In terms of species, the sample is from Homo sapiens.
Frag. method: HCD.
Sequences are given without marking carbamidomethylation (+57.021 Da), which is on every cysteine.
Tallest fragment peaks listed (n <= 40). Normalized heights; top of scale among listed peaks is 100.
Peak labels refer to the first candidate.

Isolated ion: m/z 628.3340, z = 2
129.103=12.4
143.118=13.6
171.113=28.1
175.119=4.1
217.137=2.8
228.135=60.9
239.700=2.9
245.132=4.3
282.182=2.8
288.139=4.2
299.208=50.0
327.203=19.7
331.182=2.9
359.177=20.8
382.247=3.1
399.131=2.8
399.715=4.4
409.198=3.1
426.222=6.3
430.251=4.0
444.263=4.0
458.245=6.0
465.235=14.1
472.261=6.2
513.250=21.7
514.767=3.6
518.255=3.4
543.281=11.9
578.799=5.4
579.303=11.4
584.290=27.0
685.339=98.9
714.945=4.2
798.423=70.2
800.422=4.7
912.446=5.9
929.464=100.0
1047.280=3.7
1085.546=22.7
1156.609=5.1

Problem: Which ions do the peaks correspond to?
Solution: y1+ (175.12) | y3+ (426.22) | y4+ (513.25) | y5+ (584.29) | y6+ (685.34) | y7+ (798.42) | y7++ (399.72) | y8+ (929.46) | y8++ (465.24) | y9++ (514.77) | y10+ (1085.55) | y10++ (543.28) | y11++ (578.80) | b2+ (171.11) | b3+ (228.14) | b4+ (327.20) | b5+ (458.25) | y3-NH3+ (409.20) | y8-NH3+ (912.45) | a2+ (143.12) | a4+ (299.21) | a5+ (430.25) | internal MI-CO (217.14) | internal MI (245.13) | internal GVM (288.14) | internal AGVM (359.18)

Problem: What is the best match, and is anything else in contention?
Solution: VAGVMITASHNR, probability 99%

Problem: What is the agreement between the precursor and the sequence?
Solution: Error in ppm: +2.5 (calculated m/z 628.3324).

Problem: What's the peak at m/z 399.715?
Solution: The peak at m/z 399.715 is y7++: the last 7 residues (ITASHNR), charge 2+.

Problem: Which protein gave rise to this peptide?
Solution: Glucose 1,6-bisphosphate synthase (PGM2L1, Q6PCE3), residues 167 to 178.

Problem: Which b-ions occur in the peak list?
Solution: b2, b3, b4 and b5.